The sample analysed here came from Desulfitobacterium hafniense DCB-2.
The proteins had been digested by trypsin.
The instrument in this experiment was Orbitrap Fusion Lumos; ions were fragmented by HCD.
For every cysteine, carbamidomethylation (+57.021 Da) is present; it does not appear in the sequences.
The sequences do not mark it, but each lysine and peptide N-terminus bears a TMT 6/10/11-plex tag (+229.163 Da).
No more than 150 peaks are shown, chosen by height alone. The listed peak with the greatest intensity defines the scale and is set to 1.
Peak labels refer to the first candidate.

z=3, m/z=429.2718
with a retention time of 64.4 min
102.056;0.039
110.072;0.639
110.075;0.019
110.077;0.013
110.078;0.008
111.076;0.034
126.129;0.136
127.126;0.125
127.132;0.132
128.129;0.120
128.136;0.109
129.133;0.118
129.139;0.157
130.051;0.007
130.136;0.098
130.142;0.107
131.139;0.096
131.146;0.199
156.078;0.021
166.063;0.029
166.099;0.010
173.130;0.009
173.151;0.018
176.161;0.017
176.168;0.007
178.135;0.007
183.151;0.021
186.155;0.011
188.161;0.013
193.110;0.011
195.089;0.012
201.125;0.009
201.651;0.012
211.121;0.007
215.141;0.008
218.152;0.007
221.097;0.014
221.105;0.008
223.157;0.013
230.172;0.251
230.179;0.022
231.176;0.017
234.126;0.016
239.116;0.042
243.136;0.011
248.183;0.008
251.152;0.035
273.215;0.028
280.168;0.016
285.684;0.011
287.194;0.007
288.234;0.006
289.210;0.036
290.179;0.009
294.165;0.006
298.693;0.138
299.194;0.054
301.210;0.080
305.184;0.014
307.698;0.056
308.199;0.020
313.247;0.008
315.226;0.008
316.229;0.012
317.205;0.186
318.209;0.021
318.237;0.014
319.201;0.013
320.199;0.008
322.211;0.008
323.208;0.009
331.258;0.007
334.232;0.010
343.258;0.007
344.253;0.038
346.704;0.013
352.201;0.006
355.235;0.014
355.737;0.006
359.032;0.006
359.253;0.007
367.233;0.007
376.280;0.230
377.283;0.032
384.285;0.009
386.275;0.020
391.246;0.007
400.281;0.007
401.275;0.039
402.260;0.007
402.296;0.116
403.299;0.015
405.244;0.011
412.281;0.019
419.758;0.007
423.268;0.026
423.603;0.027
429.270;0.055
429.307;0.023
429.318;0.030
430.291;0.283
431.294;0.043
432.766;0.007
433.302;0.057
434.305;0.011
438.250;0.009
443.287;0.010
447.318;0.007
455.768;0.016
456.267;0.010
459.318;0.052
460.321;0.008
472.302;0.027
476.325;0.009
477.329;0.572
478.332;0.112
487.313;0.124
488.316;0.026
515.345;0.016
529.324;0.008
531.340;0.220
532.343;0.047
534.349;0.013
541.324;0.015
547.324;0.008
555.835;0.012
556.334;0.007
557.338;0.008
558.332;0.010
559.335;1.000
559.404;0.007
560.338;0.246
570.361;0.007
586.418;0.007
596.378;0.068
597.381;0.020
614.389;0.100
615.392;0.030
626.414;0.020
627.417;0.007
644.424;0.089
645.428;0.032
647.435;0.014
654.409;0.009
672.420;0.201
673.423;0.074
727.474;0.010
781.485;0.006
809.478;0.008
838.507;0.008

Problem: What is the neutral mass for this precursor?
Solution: 1284.794 Da, obtained as 3 × (m/z − 1.00728).

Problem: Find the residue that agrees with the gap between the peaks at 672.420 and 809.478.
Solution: Observed difference: 137.058. Matching residue: histidine (H). Residue mass: 137.059.

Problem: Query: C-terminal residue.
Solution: Lysine, K.

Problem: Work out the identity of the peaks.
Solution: 376.280: y1 | 477.329: y2 | 614.389: y3 | 307.698: y3 2+ | 727.474: y4 | 317.205: b1 | 559.335: b3 | 672.420: b4 | 809.478: b5 | 405.244: b5 2+ | 455.768: b6 2+ | 359.253: y1-NH3 | 459.318: y2-H2O | 596.378: y3-H2O | 298.693: y3-H2O 2+ | 355.235: y4-H2O 2+ | 838.507: y5-H2O | 419.758: y5-H2O 2+ | 412.281: b2-H2O | 541.324: b3-H2O | 654.409: b4-H2O | 289.210: a1 | 402.296: a2 | 531.340: a3 | 644.424: a4 | 781.485: a5 | 423.268: parent-H2O 3+ | 429.270: parent 3+ | 211.121: internal-HT-CO | 215.141: internal-IE-CO | 221.105: internal-HT-H2O | 223.157: internal-IH-CO | 239.116: internal-HT | 243.136: internal-IE | 251.152: internal-IH | 352.201: internal-IHT | 102.056: Imm-E | 110.072: Imm-H | 230.172: cleaved tag | 126.129: reporter | 127.126: reporter | 127.132: reporter | 128.129: reporter | 128.136: reporter | 129.133: reporter | 129.139: reporter | 130.136: reporter | 130.142: reporter | 131.139: reporter | 131.146: reporter | 231.176: cleaved tag M+1 | 299.194: y3-H2O 2+ M+1 | 308.199: y3 2+ M+1 | 318.209: b1 M+1 | 355.737: y4-H2O 2+ M+1 | 377.283: y1 M+1 | 403.299: a2 M+1 | 423.603: parent-H2O 3+ M+1 | 456.267: b6 2+ M+1 | 460.321: y2-H2O M+1 | 478.332: y2 M+1 | 532.343: a3 M+1 | 560.338: b3 M+1 | 597.381: y3-H2O M+1 | 615.392: y3 M+1 | 645.428: a4 M+1 | 673.423: b4 M+1

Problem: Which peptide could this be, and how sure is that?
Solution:
* SIEIHTK, probability 0.95

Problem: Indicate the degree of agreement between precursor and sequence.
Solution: Compared with the calculated m/z (429.2675), the error amounts to +10.0 ppm.

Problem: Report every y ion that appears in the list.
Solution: y1, y2, y3 and y4.